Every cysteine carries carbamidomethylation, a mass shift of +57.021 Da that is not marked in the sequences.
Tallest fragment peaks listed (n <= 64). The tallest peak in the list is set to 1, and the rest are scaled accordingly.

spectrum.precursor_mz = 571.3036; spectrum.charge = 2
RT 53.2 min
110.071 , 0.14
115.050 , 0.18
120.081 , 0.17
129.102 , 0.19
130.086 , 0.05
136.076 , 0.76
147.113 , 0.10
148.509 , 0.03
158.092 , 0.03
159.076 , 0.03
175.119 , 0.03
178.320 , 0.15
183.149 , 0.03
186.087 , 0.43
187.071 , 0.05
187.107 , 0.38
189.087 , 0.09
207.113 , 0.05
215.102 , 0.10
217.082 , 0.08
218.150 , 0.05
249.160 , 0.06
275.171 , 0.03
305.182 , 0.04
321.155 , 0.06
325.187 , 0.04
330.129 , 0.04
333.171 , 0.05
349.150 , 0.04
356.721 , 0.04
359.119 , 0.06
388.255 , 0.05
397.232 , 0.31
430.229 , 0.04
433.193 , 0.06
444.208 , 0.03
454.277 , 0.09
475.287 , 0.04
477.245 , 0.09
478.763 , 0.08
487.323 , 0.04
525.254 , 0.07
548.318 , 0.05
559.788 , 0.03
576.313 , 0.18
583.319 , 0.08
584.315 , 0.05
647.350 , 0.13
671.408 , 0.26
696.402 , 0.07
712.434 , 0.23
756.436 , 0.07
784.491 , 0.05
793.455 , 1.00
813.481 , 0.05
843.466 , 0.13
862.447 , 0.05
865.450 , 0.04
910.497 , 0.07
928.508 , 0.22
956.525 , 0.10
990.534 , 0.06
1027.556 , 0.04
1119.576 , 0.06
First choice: [Carbamyl]-AAYPLEHVAK
Estimated confidence: 0.80
Runners-up: other [0.20]
Precursor neutral mass: 1140.593 Da
Fragment ions:
y_1: 147.11
y_2: 218.15
y_4: 454.28
y_5: 583.32
y_6: 696.40
y_7: 793.46
y_7(2+): 397.23
y_8: 956.53
y_8(2+): 478.76
y_9: 1027.56
b_1: 115.05
b_2: 186.09
b_3: 349.15
y_1-18: 129.10
y_1-17: 130.09
a_2: 158.09
a_3: 321.16
internal PLEH: 477.25
internal PLEHV: 576.31
internal PLEHVA: 647.35
H immonium: 110.07
Y immonium: 136.08

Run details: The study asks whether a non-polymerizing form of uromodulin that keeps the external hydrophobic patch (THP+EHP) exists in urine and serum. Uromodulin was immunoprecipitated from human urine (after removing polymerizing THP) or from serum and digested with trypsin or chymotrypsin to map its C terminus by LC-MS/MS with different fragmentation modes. The sample: organism: Homo sapiens; method: Orbitrap Fusion Lumos, trypsin digest, EThcD. Protease for the digest: trypsin. Fragmentation technique: HCD.